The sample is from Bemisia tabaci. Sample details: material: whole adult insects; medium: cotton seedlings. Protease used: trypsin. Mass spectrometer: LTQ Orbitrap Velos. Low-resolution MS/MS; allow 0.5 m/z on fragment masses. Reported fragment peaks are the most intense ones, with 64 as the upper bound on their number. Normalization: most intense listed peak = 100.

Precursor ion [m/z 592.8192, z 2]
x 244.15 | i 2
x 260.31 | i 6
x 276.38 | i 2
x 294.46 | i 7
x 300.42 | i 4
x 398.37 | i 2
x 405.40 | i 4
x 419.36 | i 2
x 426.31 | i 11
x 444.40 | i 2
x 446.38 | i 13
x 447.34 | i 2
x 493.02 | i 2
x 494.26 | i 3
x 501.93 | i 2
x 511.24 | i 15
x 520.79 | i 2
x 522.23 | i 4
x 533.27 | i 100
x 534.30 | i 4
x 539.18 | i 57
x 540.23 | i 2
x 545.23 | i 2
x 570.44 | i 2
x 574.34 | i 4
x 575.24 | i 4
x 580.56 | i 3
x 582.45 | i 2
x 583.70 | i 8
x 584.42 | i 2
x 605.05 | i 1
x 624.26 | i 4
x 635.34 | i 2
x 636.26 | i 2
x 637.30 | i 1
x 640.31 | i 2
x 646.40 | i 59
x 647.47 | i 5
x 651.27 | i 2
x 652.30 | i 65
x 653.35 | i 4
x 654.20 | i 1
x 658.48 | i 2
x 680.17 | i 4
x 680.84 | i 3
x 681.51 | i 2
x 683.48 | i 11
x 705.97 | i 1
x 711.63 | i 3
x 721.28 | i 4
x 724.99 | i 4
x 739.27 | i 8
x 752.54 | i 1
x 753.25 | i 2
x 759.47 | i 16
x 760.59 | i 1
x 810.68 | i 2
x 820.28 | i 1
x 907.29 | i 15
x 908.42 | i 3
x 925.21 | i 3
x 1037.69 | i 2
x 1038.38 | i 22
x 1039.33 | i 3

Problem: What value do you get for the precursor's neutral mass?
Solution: M = (m/z − 1.00728) × 2 = 1183.624 Da.

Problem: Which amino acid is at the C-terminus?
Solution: Lysine, written K.

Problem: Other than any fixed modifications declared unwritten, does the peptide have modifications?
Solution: Yes, it bears cyclisation to pyroglutamate on the N-terminus.

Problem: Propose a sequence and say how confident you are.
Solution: [-17.0265]-QADQIISWLK
Confidence: 99%

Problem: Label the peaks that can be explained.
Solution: y2 = 260.31, b4 = 426.31, y7 2+ = 444.40, y3 = 446.38, y3 isotope = 447.34, y8 2+ = 501.93, a5 = 511.24, b5-NH3 = 522.23, y4 = 533.27, y4 isotope = 534.30, b5 = 539.18, b5 isotope = 540.23, b6-NH3 = 635.34, y5 = 646.40, y5 isotope = 647.47, b6 = 652.30, b6 isotope = 653.35, b7-H2O = 721.28, b7 = 739.27, y6 = 759.47, y6 isotope = 760.59, b8-H2O = 907.29, b9 = 1038.38, b9 isotope = 1039.33

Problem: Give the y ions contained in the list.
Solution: y2, y3, y4, y5, y6, y7 and y8.

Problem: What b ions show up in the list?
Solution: b4, b5, b6, b7 and b9.

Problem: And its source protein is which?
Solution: Protein disulfide-isomerase (BEMITA_LOCUS9406, A0A9P0AFJ2), residues 120 to 129.

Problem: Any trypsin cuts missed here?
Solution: It has none.